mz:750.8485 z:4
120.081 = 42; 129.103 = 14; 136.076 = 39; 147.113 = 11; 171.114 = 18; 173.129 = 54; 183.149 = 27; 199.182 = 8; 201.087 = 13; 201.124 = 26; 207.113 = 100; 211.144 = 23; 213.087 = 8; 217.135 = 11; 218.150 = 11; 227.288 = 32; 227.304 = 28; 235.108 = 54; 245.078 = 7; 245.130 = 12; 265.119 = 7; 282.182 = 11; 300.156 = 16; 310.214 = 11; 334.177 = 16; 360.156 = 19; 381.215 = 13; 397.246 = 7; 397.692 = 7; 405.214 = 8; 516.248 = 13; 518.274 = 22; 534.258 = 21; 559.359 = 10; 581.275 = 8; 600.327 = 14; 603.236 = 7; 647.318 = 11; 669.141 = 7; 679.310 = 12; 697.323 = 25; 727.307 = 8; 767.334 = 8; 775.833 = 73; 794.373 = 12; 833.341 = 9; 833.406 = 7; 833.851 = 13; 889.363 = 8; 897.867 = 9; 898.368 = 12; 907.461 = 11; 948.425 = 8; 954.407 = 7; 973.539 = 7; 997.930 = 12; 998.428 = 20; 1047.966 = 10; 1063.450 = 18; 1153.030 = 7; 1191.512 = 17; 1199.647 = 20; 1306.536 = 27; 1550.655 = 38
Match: SFVAEYPIVSIEDPFDQDDWEHYAK, probability 0.99
Mass error: +4.9 ppm
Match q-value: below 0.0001
Order not fixed by the main ion series: S1-F2
Explained peaks: 120.081 (imm F); 129.103 (y1-18); 136.076 (imm Y); 147.113 (y1); 171.114 (internal-VA); 183.149 (internal-PI-28); 201.087 (internal-AE); 201.124 (y2-17); 207.113 (a2); 211.144 (internal-PI); 213.087 (internal-DP); 217.135 (internal-PF-28); 218.150 (y2); 235.108 (b2); 245.078 (internal-ED); 245.130 (internal-PF); 300.156 (internal-VAE); 310.214 (internal-PIV); 334.177 (b3); 360.156 (internal-DPF); 381.215 (y3); 397.246 (internal-PIVS); 405.214 (b4); 516.248 (b5-18); 518.274 (y4); 534.258 (b5); 647.318 (y5); 679.310 (b6-18); 697.323 (b6); 727.307 (y11^2); 775.833 (y12^2); 794.373 (b7); 833.341 (y13^2); 833.406 (y6); 889.363 (y14-17^2); 897.867 (y14^2); 898.368 (y14^2 isotope); 907.461 (b8); 948.425 (y7); 954.407 (y15^2); 997.930 (y16^2); 998.428 (y16^2 isotope); 1063.450 (y8); 1191.512 (y9); 1306.536 (y10); 1550.655 (y12)

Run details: The specimen is from Arabidopsis thaliana. Conditions of this sample: strain: Col-0; material: seedlings, 7-day-old; extract: streptavidin pull-down of biotinylated proteins, on-bead trypsin digest. The enzyme used for digestion was trypsin. MS instrument: Orbitrap Exploris 480 | fragmentation: HCD.